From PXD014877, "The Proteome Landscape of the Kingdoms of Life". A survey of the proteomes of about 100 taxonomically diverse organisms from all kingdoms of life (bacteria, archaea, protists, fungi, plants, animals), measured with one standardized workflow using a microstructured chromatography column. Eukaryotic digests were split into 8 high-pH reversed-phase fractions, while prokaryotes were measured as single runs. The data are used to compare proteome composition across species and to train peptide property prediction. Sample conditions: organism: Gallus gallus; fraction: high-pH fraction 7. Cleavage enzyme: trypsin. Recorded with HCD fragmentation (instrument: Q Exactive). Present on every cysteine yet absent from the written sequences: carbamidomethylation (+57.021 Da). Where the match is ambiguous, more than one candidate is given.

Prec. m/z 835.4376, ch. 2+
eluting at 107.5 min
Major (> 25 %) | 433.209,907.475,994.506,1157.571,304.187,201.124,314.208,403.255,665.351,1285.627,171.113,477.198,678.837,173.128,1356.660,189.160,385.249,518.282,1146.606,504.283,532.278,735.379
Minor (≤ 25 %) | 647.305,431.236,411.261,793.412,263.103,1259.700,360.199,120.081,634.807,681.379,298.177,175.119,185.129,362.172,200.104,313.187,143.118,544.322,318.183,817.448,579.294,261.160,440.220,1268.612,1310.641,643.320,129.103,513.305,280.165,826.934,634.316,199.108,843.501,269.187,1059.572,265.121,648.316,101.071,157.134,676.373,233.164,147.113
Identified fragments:
* 175.119 = y1 +R
* 360.199 = y3 +GQ
* 431.236 = y4 +A
* 544.322 = y5 +L
* 681.379 = y6 +H
* 907.475 = y8 +PE
* 994.506 = y9 +S
* 1157.571 = y10 +Y
* 579.294 = y10 2+
* 1285.627 = y11 +Q
* 643.320 = y11 2+
* 1356.660 = y12 +A
* 678.837 = y12 2+
* 735.379 = y13 2+ +L
* 201.124 = b2 +SL
* 314.208 = b3 +L
* 385.249 = b4 +A
* 513.305 = b5 +Q
* 676.373 = b6 +Y
* 1268.612 = y11-NH3
* 634.316 = y11-H2O 2+
* 634.807 = y11-NH3 2+
* 173.128 = a2
* 157.134 = internal-LA-CO
* 185.129 = internal-LA
* 200.104 = internal-AQ
* 313.187 = internal-LAQ
* 477.198 = internal-YSPE
* 101.071 = immonium Q
Candidates:
  SLLAQYSPEHLAGQR [almost certain, 99%]
Modifications: none; Elemental formula: C73H116N22O23; Theoretical neutral mass: 1668.8584 Da; Share of listed intensity explained: 53%; Cleavages seen: 11 of 14; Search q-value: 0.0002; From protein: Hydroxymethylglutaryl-CoA synthase, cytoplasmic (HMGCS1, P23228); Location: 356-370; Species: Gallus gallus